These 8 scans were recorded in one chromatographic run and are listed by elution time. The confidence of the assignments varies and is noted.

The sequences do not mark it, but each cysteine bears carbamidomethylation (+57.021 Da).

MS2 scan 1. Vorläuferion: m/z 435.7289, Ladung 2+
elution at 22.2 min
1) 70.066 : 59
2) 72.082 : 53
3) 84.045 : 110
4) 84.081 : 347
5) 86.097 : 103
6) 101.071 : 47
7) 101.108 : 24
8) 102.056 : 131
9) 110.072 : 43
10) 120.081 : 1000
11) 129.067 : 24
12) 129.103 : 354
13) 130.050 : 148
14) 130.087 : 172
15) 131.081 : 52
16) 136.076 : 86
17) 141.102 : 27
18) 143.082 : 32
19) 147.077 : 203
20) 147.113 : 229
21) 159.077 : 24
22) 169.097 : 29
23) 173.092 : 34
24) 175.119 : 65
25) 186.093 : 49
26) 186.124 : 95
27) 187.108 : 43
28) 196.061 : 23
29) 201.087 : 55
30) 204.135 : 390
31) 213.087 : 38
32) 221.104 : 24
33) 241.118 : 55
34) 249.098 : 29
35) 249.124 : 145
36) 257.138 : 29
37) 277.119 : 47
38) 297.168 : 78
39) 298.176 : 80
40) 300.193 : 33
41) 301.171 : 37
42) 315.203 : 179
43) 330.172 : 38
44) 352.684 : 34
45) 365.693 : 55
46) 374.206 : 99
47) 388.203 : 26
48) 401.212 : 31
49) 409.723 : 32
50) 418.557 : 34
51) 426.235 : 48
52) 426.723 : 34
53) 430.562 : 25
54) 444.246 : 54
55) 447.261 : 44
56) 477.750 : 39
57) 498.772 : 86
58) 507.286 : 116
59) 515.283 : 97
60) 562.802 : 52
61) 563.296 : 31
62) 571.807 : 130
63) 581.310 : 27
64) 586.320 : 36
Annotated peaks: y1-H2O 129.103; imm K-NH3 84.081; y1 147.113; y1-NH3 130.087; a1 102.056; imm E-H2O 84.045; imm L/I 86.097; y3-NH3 374.206; imm V 72.082; imm H 110.072; p-H2O++ 426.723; b2-H2O 249.098; imm K 101.108
Proposed peptide: EHNVMLK
ID confidence: 40%

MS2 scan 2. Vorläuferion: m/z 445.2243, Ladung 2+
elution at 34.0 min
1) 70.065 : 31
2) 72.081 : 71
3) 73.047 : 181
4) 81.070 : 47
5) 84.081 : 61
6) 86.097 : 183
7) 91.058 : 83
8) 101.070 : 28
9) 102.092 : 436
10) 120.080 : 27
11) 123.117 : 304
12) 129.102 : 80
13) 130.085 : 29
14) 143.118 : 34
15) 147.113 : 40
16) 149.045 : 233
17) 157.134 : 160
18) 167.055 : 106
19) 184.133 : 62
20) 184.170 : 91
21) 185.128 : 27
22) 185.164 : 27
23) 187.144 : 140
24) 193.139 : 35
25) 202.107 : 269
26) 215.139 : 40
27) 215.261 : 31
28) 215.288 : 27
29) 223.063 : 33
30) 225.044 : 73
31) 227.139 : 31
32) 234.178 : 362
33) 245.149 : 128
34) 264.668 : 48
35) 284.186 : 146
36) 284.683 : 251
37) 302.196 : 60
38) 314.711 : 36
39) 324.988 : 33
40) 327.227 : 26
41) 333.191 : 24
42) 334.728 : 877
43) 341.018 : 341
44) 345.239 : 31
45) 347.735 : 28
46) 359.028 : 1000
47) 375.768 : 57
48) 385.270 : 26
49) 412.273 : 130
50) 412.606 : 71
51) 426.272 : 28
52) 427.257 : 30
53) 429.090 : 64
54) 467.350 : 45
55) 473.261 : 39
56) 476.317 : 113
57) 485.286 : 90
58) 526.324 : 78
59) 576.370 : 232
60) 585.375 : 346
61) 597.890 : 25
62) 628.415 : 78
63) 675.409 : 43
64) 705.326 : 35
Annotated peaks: imm L/I 86.097; a2 157.134; y1-H2O 129.102; imm K-NH3 84.081; y1 147.113; y5 705.326; y1-NH3 130.085; b2 185.128; y2 333.191
Proposed peptide: ALEENWK
ID confidence: 85%

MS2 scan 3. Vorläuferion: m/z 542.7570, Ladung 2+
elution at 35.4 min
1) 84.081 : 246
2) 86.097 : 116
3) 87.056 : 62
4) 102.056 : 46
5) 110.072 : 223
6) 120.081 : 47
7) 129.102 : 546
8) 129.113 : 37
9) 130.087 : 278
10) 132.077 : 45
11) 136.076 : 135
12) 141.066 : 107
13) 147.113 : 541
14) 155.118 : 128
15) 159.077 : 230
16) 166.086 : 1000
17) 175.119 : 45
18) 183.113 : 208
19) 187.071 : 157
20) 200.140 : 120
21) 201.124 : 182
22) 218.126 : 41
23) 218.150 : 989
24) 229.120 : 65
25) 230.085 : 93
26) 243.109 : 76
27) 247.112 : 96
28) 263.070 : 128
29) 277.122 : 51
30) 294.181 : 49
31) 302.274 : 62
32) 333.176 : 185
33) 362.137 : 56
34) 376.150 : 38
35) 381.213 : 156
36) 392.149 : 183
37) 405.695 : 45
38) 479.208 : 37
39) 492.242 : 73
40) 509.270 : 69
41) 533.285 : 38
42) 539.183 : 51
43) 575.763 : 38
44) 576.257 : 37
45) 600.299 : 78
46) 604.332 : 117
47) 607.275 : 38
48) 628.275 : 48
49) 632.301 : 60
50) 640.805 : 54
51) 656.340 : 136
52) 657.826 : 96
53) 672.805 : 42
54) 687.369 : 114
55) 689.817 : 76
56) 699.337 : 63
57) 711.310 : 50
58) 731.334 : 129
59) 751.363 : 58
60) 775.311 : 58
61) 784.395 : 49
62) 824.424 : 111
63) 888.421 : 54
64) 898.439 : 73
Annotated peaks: y1-H2O 129.102; y1 147.113; y1-NH3 130.087; imm K-NH3 84.081; a2 159.077; b2 187.071; y3 381.213; y5 656.340; y7 898.439; y4-NH3 492.242; y4 509.270; imm N 87.056; y2 294.181; y6 784.395; imm F 120.081; imm E 102.056
Proposed peptide: GENQFQSFK
ID confidence: 99%

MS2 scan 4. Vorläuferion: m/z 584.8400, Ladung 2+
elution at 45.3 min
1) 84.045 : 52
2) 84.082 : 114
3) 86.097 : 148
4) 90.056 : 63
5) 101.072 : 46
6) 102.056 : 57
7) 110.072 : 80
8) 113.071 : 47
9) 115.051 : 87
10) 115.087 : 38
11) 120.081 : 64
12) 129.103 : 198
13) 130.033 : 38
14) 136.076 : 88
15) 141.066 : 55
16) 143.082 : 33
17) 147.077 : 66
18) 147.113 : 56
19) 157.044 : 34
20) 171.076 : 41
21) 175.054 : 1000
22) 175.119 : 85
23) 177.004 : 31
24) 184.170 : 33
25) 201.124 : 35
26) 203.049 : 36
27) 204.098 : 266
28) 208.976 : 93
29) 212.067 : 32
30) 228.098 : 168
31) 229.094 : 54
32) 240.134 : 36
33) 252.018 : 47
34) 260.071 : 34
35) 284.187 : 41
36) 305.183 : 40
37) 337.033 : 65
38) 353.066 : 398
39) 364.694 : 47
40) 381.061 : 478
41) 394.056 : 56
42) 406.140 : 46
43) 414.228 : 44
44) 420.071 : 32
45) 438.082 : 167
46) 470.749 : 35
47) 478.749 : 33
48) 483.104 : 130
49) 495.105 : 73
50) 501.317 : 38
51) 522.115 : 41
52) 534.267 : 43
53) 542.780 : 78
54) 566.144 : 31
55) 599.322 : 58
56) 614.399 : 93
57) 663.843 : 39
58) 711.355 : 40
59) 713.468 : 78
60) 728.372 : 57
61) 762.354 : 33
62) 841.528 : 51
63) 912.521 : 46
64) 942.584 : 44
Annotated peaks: y1-H2O 129.103; imm L/I 86.097; imm K-NH3 84.082; imm F 120.081; y1 147.113; imm Q-NH3 84.045; imm Q 101.072; y8 912.521; y3 305.183; b2-NH3 240.134
Proposed peptide: KQTFLFVGTK
ID confidence: 90%
Another precursor seems to contribute: NNTQVLINVR, 2+, precursor 585.83. Ions: y1 175.119; b2 229.094; y4 501.317; y5 614.399; y6 713.468; y7 841.528

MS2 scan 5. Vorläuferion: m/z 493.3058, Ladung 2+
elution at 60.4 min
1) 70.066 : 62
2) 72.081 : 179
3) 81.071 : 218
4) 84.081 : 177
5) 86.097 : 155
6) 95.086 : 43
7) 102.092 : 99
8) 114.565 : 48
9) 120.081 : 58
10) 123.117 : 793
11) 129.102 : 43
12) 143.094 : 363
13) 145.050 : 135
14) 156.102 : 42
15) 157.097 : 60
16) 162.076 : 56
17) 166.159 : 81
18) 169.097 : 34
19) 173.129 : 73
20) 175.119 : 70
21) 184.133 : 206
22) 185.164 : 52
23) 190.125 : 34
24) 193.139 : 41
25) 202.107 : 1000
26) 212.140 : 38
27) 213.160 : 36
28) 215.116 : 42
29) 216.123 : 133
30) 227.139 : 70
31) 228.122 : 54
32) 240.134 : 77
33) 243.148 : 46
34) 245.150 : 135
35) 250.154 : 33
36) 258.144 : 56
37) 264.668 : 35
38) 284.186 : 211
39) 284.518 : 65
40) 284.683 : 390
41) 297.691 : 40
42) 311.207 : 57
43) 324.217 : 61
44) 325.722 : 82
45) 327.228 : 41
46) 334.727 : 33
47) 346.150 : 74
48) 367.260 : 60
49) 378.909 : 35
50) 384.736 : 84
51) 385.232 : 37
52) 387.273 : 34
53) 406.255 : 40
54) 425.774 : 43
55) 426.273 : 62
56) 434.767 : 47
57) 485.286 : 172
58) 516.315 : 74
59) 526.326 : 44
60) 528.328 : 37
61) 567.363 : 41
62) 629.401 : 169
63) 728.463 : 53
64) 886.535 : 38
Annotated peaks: imm V 72.081; y5 629.401; imm L/I 86.097; b3-H2O 240.134; y4 516.315; y1 175.119; b2 157.097; b3 258.144; y6 728.463; y8-H2O++ 434.767; a2 129.102; y7-H2O++ 406.255; y8 886.535; y3 387.273
Proposed peptide: VGTVLELVR
ID confidence: 99%

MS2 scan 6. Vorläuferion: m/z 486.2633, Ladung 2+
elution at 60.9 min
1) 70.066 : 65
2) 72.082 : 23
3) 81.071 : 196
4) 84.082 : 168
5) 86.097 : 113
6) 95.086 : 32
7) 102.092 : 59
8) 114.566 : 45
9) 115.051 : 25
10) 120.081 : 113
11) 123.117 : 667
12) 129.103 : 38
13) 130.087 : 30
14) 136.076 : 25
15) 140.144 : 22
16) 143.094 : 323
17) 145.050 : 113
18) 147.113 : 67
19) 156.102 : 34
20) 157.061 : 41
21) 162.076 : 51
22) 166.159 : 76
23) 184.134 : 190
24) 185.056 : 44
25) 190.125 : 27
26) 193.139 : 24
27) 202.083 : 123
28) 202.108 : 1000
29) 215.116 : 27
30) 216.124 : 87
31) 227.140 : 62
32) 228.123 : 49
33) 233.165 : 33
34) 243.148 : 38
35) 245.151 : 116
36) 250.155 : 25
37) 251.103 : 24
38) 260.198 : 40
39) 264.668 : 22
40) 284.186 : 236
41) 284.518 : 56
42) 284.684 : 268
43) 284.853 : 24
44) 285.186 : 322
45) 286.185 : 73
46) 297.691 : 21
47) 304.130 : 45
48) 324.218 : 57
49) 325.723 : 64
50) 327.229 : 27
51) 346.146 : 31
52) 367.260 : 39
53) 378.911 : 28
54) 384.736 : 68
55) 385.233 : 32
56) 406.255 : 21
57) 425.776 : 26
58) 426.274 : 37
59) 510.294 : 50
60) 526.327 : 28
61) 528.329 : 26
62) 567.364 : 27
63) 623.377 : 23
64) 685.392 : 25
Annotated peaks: imm K-NH3 84.082; b2 202.083; imm F 120.081; imm L/I 86.097; y1 147.113; y4 510.294; b2-NH3 185.056; y2 260.198; y1-H2O 129.103; y1-NH3 130.087; imm Y 136.076; y5 623.377
Proposed peptide: SNFLSYIK
ID confidence: 90%

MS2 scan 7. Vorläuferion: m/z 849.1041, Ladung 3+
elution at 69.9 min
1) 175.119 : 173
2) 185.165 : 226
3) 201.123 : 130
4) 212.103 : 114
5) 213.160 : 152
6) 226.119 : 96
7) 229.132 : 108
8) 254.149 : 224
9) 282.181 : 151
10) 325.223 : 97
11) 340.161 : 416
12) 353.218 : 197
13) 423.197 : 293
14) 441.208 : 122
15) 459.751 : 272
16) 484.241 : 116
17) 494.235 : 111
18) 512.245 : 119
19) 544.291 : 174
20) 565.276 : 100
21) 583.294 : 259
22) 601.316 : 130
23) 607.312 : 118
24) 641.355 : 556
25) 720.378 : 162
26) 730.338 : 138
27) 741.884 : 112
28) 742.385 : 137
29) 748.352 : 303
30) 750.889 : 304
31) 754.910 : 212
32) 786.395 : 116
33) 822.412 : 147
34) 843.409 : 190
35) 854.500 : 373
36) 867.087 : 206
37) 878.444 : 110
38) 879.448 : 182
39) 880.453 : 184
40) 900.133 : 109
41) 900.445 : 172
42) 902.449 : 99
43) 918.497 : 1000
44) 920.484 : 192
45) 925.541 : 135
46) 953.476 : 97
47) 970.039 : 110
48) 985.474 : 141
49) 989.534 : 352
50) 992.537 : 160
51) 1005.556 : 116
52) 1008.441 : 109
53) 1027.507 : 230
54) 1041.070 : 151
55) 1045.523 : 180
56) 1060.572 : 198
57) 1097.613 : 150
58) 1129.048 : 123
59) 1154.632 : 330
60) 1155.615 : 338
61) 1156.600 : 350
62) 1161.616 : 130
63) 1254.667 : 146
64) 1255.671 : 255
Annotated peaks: y8 918.497; internal PGGQ 340.161; y8-CH4SO 854.500; y9 989.534; y15++ 750.889; b7 748.352; y8++ 459.751; b10-H2O 1027.507; a2 185.165; y10 1060.572; b10 1045.523; b2 213.160; y11-CH4SO 1097.613; b7-H2O 730.338; y15-H2O++ iso1 742.385; y9-CH4SO 925.541; b6 601.316; y11 1161.616; internal PGGQT 441.208; internal PGGQTA 512.245; y5 607.312; b5-H2O 484.241; internal PGG 212.103; y15-H2O++ 741.884
Proposed peptide: VIDSSVM[Oxidation]PSIPGGQTAAPTIM[Oxidation]IAEK
ID confidence: 90%

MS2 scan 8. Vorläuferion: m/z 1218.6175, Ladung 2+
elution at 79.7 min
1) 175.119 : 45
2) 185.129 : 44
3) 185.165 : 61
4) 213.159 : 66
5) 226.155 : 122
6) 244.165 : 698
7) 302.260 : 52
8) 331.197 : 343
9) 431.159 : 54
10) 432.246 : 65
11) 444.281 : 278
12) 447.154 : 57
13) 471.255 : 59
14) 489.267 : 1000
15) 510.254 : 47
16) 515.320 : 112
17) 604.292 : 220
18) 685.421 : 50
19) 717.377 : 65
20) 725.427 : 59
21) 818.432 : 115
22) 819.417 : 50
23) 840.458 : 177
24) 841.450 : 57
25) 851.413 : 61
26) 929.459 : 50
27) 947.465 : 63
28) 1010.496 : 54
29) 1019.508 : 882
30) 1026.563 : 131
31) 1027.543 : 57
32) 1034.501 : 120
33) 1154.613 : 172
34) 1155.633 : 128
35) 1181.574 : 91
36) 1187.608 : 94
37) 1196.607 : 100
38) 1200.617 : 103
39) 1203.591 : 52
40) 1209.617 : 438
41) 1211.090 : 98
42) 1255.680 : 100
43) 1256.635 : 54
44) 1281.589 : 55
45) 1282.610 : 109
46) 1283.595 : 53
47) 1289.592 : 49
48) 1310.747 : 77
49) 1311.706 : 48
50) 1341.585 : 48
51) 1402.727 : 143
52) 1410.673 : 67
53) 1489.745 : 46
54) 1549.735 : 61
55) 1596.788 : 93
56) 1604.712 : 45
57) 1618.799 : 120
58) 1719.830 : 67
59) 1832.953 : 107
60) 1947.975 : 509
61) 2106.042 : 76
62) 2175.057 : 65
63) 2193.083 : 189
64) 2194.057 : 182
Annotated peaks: y5 489.267; y19++ 1019.508; y2 244.165; b18 1947.975; p-H2O++ 1209.617; y3 331.197; y6 604.292; b21 2193.083; b8 840.458; b11 1154.613; b13 1402.727; b10 1026.563; y2-H2O 226.155; y10 1034.501; b15 1618.799; y8 818.432; y12 1282.610; b17 1832.953; b12 1255.680; y15 1596.788; y11 1181.574; b20 2106.042; y13 1410.673; b16 1719.830; internal IV 213.159; y4 432.246; b21-H2O 2175.057; y7 717.377; y9 947.465; internal IV-CO 185.165; b16-H2O++ 851.413; y5-H2O 471.255; b7 725.427; y19-H2O++ 1010.496; y9-H2O 929.459; b14 1489.745; b2 185.129
Proposed peptide: AIVDGLRDSVQTFSETIDGTSPK
ID confidence: 99%

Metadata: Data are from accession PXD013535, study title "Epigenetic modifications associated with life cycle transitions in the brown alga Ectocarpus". The sample analysed here came from Ectocarpus siliculosus. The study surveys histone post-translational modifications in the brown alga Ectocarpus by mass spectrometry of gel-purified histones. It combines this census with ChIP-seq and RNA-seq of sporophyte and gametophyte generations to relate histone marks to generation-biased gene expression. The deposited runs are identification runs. Experimental condition: strain: Ec32; material: histones from isolated nuclei; extract: acid-extracted histones, SDS-PAGE gel band, protease digest. Digested with trypsin. Mass spectrometer: Q Exactive HF-X. Fragmentation method: HCD.